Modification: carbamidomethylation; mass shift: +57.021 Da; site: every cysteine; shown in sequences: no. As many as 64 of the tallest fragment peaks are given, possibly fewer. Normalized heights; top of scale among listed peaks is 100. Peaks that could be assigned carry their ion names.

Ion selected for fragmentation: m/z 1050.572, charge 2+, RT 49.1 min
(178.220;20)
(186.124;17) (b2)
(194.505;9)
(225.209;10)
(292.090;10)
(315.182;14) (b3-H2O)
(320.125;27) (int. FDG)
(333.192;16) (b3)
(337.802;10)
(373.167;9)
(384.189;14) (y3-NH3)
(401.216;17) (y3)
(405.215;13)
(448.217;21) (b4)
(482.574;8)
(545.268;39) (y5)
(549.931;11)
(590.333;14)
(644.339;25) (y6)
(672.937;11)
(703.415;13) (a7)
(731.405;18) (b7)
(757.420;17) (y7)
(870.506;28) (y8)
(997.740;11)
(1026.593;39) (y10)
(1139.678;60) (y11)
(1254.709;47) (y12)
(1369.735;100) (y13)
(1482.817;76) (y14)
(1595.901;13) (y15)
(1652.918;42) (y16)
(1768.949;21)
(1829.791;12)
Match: GKFDGLIDDLGVLIVGSPER
How sure: confident
Matched intensity: 79%
Cleavages seen: 14 of 19
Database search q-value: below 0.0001
From protein: Luciferase family protein (Fjoh_3319, A5FEN1)
Organism: Flavobacterium johnsoniae
Measured neutral mass: 2099.129 Da

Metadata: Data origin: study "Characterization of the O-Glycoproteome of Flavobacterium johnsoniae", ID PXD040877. Sample origin: Flavobacterium johnsoniae UW101. Digestion of the proteins employed trypsin. Measured on Orbitrap Fusion Lumos.